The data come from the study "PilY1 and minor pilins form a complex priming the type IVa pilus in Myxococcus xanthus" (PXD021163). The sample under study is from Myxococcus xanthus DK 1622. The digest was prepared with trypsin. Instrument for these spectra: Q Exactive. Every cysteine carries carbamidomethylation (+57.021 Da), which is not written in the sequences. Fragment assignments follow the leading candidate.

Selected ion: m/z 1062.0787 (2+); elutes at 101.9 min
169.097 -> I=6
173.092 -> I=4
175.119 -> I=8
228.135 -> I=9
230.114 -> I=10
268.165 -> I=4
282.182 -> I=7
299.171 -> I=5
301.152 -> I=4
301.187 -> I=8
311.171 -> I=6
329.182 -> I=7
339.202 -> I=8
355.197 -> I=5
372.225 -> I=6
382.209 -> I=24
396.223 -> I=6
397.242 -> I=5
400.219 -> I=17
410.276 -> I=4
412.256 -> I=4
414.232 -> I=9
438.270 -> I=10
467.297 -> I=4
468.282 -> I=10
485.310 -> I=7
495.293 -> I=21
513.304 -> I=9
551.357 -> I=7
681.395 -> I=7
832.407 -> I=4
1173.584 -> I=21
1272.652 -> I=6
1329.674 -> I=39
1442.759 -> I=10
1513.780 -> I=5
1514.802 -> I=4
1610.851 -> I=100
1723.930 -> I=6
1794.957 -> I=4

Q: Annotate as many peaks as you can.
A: [(175.12, "y1"), (832.41, "y8"), (1173.58, "y11"), (1272.65, "y12"), (1329.67, "y13"), (1442.76, "y14"), (1610.85, "y16"), (1723.93, "y17"), (1794.96, "y18"), (173.09, "b2"), (230.11, "b3"), (329.18, "b4"), (400.22, "b5"), (513.30, "b6"), (681.40, "b8"), (311.17, "b4-H2O"), (382.21, "b5-H2O"), (495.29, "b6-H2O"), (301.19, "a4"), (372.23, "a5"), (485.31, "a6"), (169.10, "internal PA"), (228.14, "internal AGV"), (282.18, "internal ALP"), (299.17, "internal AGVA"), (339.20, "internal PAIG"), (438.27, "internal PAIGV"), (551.36, "internal PAIGVL")]

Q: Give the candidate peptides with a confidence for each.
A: TAGVALPAIGVLPMGTGNAWAR
Certainty: confident

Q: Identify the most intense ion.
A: The ion observed at m/z 1610.851 is y16. It represents the last 16 residues (PAIGVLPMGTGNAWAR), charge 1+.

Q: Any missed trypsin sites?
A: There are none.